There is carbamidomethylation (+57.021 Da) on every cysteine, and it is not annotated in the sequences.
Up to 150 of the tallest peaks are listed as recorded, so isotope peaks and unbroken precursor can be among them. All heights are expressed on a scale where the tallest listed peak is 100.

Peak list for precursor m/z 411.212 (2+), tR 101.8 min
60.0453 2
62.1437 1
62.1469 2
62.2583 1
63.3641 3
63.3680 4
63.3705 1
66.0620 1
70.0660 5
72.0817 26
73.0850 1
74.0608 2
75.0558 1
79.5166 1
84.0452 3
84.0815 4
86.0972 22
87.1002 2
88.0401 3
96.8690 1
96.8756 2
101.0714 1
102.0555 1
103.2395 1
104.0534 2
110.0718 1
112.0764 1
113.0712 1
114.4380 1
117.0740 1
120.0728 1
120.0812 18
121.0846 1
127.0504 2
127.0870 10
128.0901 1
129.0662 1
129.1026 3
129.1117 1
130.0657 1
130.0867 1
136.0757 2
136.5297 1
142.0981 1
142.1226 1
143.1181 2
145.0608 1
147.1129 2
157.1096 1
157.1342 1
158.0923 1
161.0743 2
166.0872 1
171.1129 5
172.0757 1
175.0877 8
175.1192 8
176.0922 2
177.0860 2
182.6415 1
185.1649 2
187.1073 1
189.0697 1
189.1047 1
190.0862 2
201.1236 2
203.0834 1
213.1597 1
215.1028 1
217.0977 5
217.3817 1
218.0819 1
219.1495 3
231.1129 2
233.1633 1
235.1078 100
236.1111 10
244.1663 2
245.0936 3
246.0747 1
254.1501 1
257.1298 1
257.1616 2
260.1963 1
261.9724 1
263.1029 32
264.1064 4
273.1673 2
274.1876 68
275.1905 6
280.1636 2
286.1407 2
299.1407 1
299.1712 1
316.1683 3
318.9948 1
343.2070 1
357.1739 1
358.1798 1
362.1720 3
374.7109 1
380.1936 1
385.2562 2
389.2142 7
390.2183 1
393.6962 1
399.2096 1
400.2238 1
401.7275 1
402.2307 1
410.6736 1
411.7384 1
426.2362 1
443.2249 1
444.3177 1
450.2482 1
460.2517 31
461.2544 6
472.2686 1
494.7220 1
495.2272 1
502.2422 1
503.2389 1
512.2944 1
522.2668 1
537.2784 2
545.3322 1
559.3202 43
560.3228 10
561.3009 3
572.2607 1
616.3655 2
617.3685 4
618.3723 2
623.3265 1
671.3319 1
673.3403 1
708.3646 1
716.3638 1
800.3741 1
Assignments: y1 (175.12); y2 (274.19); y3 (389.21); y4 (460.25); y5 (559.32); y5 2+ (280.16); b2 (263.10); b3 (362.17); y1-H2O (157.11); y1-NH3 (158.09); y2-NH3 (257.16); y4-NH3 (443.22); b2-H2O (245.09); a1 (88.04); a2 (235.11); internal-VA-CO (143.12); internal-VA (171.11); internal-DV-CO (187.11); internal-DV (215.10); internal-VAD (286.14); imm. V (72.08); imm. F (120.08); imm. V iso1 (73.09); imm. F iso1 (121.08); a2 iso1 (236.11); b2 iso1 (264.11); y2 iso1 (275.19); y3 iso1 (390.22); y4 iso1 (461.25); y5 iso1 (560.32)
Candidate: DFVADVR
Confidence in the match: 98%
Mods: none; Formula: C36H56N10O12; Matched intensity: 71%; Bond coverage: 5 of 6; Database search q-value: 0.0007

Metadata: Experimental condition: organism: Synechococcus; treatment: cyanophage infection. Digestion: trypsin. Spectra from Q Exactive, fragmentation method HCD.